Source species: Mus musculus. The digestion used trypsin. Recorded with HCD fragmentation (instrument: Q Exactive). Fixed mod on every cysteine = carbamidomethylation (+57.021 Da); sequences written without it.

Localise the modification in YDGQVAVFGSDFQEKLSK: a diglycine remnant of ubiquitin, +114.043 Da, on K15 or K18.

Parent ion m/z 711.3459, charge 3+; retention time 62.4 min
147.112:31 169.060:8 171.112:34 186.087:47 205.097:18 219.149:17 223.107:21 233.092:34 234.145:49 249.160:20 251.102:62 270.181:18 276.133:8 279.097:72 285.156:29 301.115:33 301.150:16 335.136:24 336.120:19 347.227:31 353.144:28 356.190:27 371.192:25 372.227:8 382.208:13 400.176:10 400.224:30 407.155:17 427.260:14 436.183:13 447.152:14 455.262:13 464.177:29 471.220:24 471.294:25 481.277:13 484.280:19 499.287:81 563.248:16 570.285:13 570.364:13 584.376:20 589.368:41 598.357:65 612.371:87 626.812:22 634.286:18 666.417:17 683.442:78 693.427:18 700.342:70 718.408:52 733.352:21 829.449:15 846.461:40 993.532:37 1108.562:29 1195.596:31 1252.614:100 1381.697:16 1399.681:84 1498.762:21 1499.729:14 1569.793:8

Take y1 at 147.112, y2 at 234.145 and y3 at 347.227: this evidence fits K15 and not K18. Modified at K15: YDGQVAVFGSDFQEK[GG]LSK.

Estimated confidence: 99%
Peaks accounted for: 147.112 is y1; 234.145 is y2; 347.227 is y3; 589.368 is y4; 718.408 is y5; 846.461 is y6; 993.532 is y7; 1108.562 is y8; 1195.596 is y9; 1252.614 is y10; 626.812 is y10(2+); 1399.681 is y11; 700.342 is y11(2+); 1498.762 is y12; 1569.793 is y13; 279.097 is b2; 336.120 is b3; 464.177 is b4; 563.248 is b5; 634.286 is b6; 733.352 is b7; 829.449 is y6-NH3; 447.152 is b4-NH3; 251.102 is a2; 436.183 is a4; 171.112 is VA internal; 186.087 is GQ internal; 205.097 is FG internal; 270.181 is VAV internal; 276.133 is FQ internal; 285.156 is GQV internal; 301.115 is DGQ internal; 356.190 is GQVA internal; 407.155 is FGSD internal